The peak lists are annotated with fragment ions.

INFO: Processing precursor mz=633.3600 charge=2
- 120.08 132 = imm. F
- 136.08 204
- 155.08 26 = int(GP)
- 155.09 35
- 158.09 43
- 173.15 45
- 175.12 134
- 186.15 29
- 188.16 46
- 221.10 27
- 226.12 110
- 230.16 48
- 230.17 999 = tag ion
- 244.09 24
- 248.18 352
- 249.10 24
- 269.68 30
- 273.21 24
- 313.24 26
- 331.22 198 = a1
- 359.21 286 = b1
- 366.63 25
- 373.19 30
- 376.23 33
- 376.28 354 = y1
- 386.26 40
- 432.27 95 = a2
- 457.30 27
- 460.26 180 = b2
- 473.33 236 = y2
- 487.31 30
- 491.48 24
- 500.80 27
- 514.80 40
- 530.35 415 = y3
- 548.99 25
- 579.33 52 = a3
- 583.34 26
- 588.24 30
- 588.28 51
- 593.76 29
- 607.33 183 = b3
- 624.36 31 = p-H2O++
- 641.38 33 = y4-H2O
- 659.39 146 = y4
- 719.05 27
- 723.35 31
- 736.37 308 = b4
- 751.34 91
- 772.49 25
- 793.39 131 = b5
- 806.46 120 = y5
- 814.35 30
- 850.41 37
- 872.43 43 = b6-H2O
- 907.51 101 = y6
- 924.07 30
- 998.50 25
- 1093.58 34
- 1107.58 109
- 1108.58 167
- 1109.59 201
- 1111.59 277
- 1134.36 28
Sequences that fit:
#1 [TMT6plex]-ETFEGPK[TMT6plex]	confident
Modifications: a TMT 6/10/11-plex tag on the N-terminus and a TMT 6/10/11-plex tag on K7; Formula: C52[13C]8H94N10[15N]2O17; Monoisotopic mass: 1264.7069 Da; Share of listed intensity explained: 60%; Bond coverage: 6 of 6; Taxon: Homo sapiens; Order not shown by the fragments: none

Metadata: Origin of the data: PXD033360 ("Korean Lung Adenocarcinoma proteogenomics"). The sample was taken from Homo sapiens. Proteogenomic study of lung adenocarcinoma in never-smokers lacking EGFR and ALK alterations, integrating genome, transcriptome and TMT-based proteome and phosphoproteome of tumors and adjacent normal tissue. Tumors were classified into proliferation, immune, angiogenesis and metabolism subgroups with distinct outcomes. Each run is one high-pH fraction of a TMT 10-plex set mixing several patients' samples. Recorded for this sample: material: lung tissue; clinical group: never-smoker lung adenocarcinoma without EGFR or ALK alteration; extract: tryptic peptides, high-pH reversed-phase fraction, global proteome; fraction: 4. Enzyme: trypsin. For these measurements the instrument was Q Exactive and fragmentation was done by HCD.